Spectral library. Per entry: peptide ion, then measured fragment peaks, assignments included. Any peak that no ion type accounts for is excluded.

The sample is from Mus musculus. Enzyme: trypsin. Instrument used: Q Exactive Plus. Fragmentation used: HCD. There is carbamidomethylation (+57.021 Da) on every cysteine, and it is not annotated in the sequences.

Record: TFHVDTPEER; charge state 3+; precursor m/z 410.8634
102.0552	15	Imm-E
110.0714	69	Imm-H
112.0871	7	Imm-R-NH3
120.0808	100	Imm-F
158.0922	9	y1-NH3
175.1187	53	y1
221.1279	13	a2
249.1224	15	b2
265.6316	33	y4 2+
300.6416	6	b5 2+
304.1604	36	y2
352.1614	12	int. HVD
368.1679	6	b3-H2O
386.1805	22	b3
415.1910	16	y3-H2O
433.2030	40	y3
530.2560	55	y4
600.2770	17	b5
How sure: 99%

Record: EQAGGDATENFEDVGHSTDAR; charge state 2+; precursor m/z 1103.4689
158.0924	4	y1-NH3
175.1184	10	y1
230.0772	5	int. GGD
240.0969	30	b2-H2O
241.0802	4	b2-NH3
244.0923	5	int. EN
246.1554	100	y2
258.1086	16	b2
301.1133	27	int. AGGD
311.1335	27	b3-H2O
329.1448	5	b3
361.1805	8	y3
368.1551	7	b4-H2O
462.2258	6	y4
540.2018	17	b6-H2O
549.2614	37	y5
611.2405	6	b7-H2O
686.3191	32	y6
712.2915	6	b8-H2O
730.2979	5	b8
743.3408	100	y7
842.4120	68	y8
957.4305	40	y9
974.9158	9	y19 2+
975.4100	20	y19 2+ isotope
1086.4733	47	y10
1094.4656	20	precursor-H2O 2+
1233.5485	22	y11
1347.5928	36	y12
1459.6093	7	y13-NH3
1476.6350	40	y13
1577.6647	34	y14
1648.7297	27	y15
1763.7434	6	y16
1877.7924	8	y18
1948.7971	7	y19
1960.8068	8	b19
How sure: 99%

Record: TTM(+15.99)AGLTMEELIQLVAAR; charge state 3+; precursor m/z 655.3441
158.0921	5	y1-NH3
175.1192	30	y1
185.0912	3	b2-H2O
185.1651	10	int. LV-CO
187.1436	4	int. LT-CO
197.1282	11	int. LT-H2O
213.1597	5	int. LV
214.1548	3	int. IQ-CO
215.1389	6	int. LT
219.0797	3	int. M(+15.99)A
229.1293	3	y2-NH3
233.0939	3	int. TM
241.0822	4	int. EE-H2O
242.1494	15	int. IQ
246.1561	10	y2
259.0929	11	int. EE
261.0909	4	int. ME
300.1665	3	y3-NH3
317.1920	27	y3
341.2182	3	int. QLV
355.2335	4	int. LIQ
362.1410	4	int. TME
390.1330	4	int. MEE
416.2608	53	y4
529.3448	57	y5
573.2679	5	b6-H2O
591.2787	13	b6
640.3741	14	y6-NH3
657.4033	100	y6
674.3173	4	b7-H2O
692.3368	5	b7
770.4880	56	y7
805.3602	12	b8-H2O
883.5731	5	y8
934.4041	5	b9-H2O
952.4132	11	b9
1012.6160	4	y9
1063.4427	11	b10-H2O
1081.4543	15	b10
1141.6611	4	y10
How sure: 99%

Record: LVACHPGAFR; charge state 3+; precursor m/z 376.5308
86.0968	100	Imm-L/I
110.0713	30	Imm-H
112.0870	2	Imm-R-NH3
120.0807	17	Imm-F
133.0426	4	Imm-C(cam)
158.0919	4	y1-NH3
175.1185	19	y1
185.1644	55	a2
213.1591	9	b2
226.1181	2	int. PGA
235.1195	7	int. HP
274.1527	3	y5 2+
298.0962	4	int. CH
342.6818	8	y6 2+
369.1333	7	int. ACH
422.6962	4	y7 2+
450.2453	7	y4
458.2121	7	y8 2+
507.7468	3	y9 2+
530.2719	3	y5-NH3
547.2972	55	y5
684.3559	10	y6
How sure: 98%

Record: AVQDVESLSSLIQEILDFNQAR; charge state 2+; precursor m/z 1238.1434
171.1123	7	b2
175.1185	12	y1
228.1336	8	int. VQ
244.0924	36	int. QD
343.1608	24	int. VQD
374.2128	10	y3
397.1712	7	b4-NH3
414.1978	52	b4
485.2716	11	a5
488.2581	38	y4
513.2701	16	b5
635.3236	76	y5
642.3036	9	b6
750.3533	56	y6
842.4193	14	b8
863.4414	65	y7
976.5195	34	y8
1105.5571	30	y9
1215.6157	9	y10-H2O
1216.5989	11	y10-NH3
1233.6182	69	y10
1346.7129	83	y11
1459.7700	10	y12
1546.8330	57	y13
1633.8687	100	y14
1833.9705	34	y16
1963.0006	42	y17
How sure: 99%

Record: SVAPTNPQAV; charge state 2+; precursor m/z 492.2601
70.0657	100	Imm-P
72.0813	56	Imm-V
74.0605	8	Imm-T
84.0448	30	Imm-Q-NH3
87.0556	12	Imm-N
101.0713	12	Imm-Q
118.0863	21	y1
159.1125	82	a2
169.0969	9	b2-H2O
171.1122	11	y2-H2O
187.1073	61	b2
189.1229	22	y2
258.1447	19	b3
295.1401	13	int. PTN-H2O
297.1557	13	int. PQA
313.1498	16	int. PTN
384.1865	14	int. APTN
397.2091	7	y4-NH3
414.2345	20	y4
538.2633	12	int. PTNPQ
570.2862	9	b6
609.2975	12	int. PTNPQA
How sure: 99%